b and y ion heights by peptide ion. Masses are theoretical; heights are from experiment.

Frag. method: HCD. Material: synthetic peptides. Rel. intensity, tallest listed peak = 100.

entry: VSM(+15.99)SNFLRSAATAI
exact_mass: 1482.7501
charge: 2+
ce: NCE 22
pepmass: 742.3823
data:
  132.102: 7  # y1+
  187.108: 2  # b2+
  203.139: 35  # y2+
  304.187: 34  # y3+
  334.143: 4  # b3+
  375.224: 16  # y4+
  421.175: 4  # b4+
  446.261: 3  # y5+
  476.239: 1  # b8++
  519.755: 3  # b9++
  533.293: 4  # y6+
  535.218: 4  # b5+
  555.274: 18  # b10++
  590.793: 52  # b11++
  641.316: 100  # b12++
  649.332: 8  # y12++
  676.835: 56  # b13++
  682.286: 6  # b6+
  689.394: 17  # y7+
  692.848: 6  # y13++
  795.371: 5  # b7+
  802.478: 11  # y8+
  949.547: 7  # y9+
  951.472: 10  # b8+
  1038.504: 4  # b9+
  1063.589: 5  # y10+
  1109.541: 20  # b10+
  1150.621: 10  # y11+
  1180.578: 36  # b11+
  1281.626: 14  # b12+
  1297.657: 1  # y12+
  1352.663: 5  # b13+
  1384.689: 1  # y13+

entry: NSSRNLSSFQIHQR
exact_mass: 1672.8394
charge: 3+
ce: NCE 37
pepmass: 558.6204
data:
  175.119: 37  # y1+
  202.082: 6  # b2+
  220.622: 29  # y3++
  277.164: 8  # y4++
  280.133: 1  # b5++
  303.178: 38  # y2+
  336.675: 5  # b6++
  341.193: 2  # y5++
  414.727: 6  # y6++
  423.707: 2  # b8++
  440.236: 100  # y3+
  445.215: 7  # b4+
  458.243: 2  # y7++
  501.759: 2  # y8++
  553.320: 85  # y4+
  558.301: 18  # y9++
  561.270: 2  # b10++
  672.342: 17  # b6+
  681.379: 63  # y5+
  693.373: 5  # y11++
  736.889: 11  # y12++
  759.374: 24  # b7+
  780.406: 24  # y13++
  846.406: 42  # b8+
  915.480: 24  # y7+
  993.475: 23  # b9+
  1002.512: 11  # y8+
  1121.533: 17  # b10+
  1234.617: 2  # b11+

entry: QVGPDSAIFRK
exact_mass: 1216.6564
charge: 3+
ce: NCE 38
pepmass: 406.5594
data:
  147.113: 61  # y1+
  225.645: 3  # y3++
  228.134: 5  # b2+
  282.187: 10  # y4++
  285.156: 4  # b3+
  303.214: 14  # y2+
  317.705: 5  # y5++
  361.221: 4  # y6++
  418.735: 4  # y7++
  450.282: 100  # y3+
  467.261: 4  # y8++
  495.772: 6  # y9++
  545.306: 46  # y10++
  563.366: 81  # y4+
  634.404: 41  # y5+
  721.436: 58  # y6+
  836.462: 52  # y7+

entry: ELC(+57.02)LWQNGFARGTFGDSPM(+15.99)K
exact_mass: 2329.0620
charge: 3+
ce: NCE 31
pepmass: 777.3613
data:
  147.113: 26  # y1+
  243.134: 19  # b2+
  294.148: 25  # y2+
  391.201: 24  # y3+
  403.165: 37  # b3+
  478.233: 43  # y4+
  665.316: 6  # y12++
  693.827: 19  # y13++
  702.328: 9  # b5+
  750.849: 30  # y14++
  797.350: 15  # y7+
  814.878: 51  # y15++
  907.918: 100  # y16++
  964.460: 43  # y17++
  1044.475: 24  # y18++

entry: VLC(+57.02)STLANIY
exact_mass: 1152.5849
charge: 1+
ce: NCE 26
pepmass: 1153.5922
data:
  295.165: 4  # y2+
  373.190: 8  # b3+
  561.270: 24  # b5+
  593.329: 4  # y5+
  674.354: 22  # b6+
  745.391: 31  # b7+
  941.440: 4  # y8+
  972.518: 100  # b9+

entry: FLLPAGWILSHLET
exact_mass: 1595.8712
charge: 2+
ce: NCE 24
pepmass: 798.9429
data:
  120.066: 1  # y1+
  249.108: 2  # y2+
  261.160: 100  # b2+
  362.192: 1  # y3+
  374.244: 21  # b3+
  471.297: 1  # b4+
  499.251: 2  # y4+
  542.334: 1  # b5+
  586.283: 4  # y5+
  599.355: 1  # b6+
  612.325: 17  # y11++
  618.350: 1  # b11++
  668.867: 5  # y12++
  674.892: 1  # b12++
  699.367: 3  # y6+
  725.409: 1  # y13++
  739.414: 1  # b13++
  785.434: 1  # b7+
  812.451: 2  # y7+
  898.519: 1  # b8+
  998.531: 1  # y8+
  1011.603: 1  # b9+
  1055.552: 2  # y9+
  1126.589: 1  # y10+
  1223.642: 12  # y11+
  1336.726: 1  # y12+
  1348.778: 1  # b12+

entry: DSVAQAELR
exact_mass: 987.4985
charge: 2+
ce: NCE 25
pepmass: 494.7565
data:
  175.119: 6  # y1+
  203.066: 20  # b2+
  288.203: 10  # y2+
  302.135: 31  # b3+
  308.674: 6  # y5++
  344.193: 7  # y6++
  373.172: 15  # b4+
  393.727: 16  # y7++
  417.246: 12  # y3+
  437.243: 1  # y8++
  488.283: 40  # y4+
  501.230: 3  # b5+
  572.267: 2  # b6+
  616.341: 50  # y5+
  687.378: 100  # y6+
  701.310: 1  # b7+
  786.447: 13  # y7+
  814.394: 1  # b8+
  873.479: 1  # y8+

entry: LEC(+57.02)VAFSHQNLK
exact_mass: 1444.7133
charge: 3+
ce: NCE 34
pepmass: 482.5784
data:
  147.113: 70  # y1+
  243.134: 43  # b2+
  260.197: 20  # y2+
  320.182: 17  # y5++
  363.698: 16  # y6++
  374.240: 8  # y3+
  403.165: 9  # b3+
  437.233: 35  # y7++
  472.751: 42  # y8++
  502.298: 36  # y4+
  522.285: 9  # y9++
  602.301: 29  # y10++
  639.357: 40  # y5+
  666.822: 6  # y11++
  726.389: 73  # y6+
  873.458: 68  # y7+
  944.495: 100  # y8+
  1043.563: 25  # y9+

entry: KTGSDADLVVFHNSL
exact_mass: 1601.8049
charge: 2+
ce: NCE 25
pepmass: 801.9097
data:
  110.071: 22  # Imm-H
  230.150: 9  # b2+
  333.177: 9  # y3+
  470.236: 57  # y4+
  489.230: 16  # b5+
  617.304: 54  # y5+
  635.825: 58  # b12++
  675.294: 24  # b7+
  692.846: 100  # b13++
  716.373: 42  # y6+
  736.362: 92  # b14++
  737.862: 6  # y14++
  815.441: 14  # y7+
  887.447: 39  # b9+
  928.525: 16  # y8+
  986.515: 48  # b10+
  1114.589: 13  # y10+
  1133.584: 43  # b11+
  1270.643: 10  # b12+
  1373.670: 10  # y13+

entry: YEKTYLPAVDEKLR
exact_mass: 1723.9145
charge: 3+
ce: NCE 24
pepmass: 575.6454
data:
  175.119: 4  # y1+
  208.653: 1  # y3++
  273.174: 11  # y4++
  288.203: 4  # y2+
  293.113: 25  # b2+
  330.687: 9  # y5++
  343.163: 1  # b5++
  380.222: 16  # y6++
  399.705: 6  # b6++
  415.740: 1  # y7++
  416.298: 6  # y3+
  421.208: 6  # b3+
  448.232: 13  # b7++
  464.267: 100  # y8++
  483.750: 15  # b8++
  520.809: 14  # y9++
  522.256: 7  # b4+
  533.284: 5  # b9++
  545.341: 10  # y4+
  590.798: 3  # b10++
  602.340: 16  # y10++
  652.864: 39  # y11++
  655.319: 1  # b11++
  660.367: 37  # y5+
  685.319: 9  # b5+
  716.912: 49  # y12++
  719.367: 1  # b12++
  759.436: 19  # y6+
  775.909: 1  # b13++
  781.433: 6  # y13++
  798.403: 25  # b6+
  830.473: 11  # y7+
  927.526: 25  # y8+
  966.493: 12  # b8+
  1040.610: 1  # y9+
  1065.562: 2  # b9+
  1180.589: 2  # b10+
  1309.631: 1  # b11+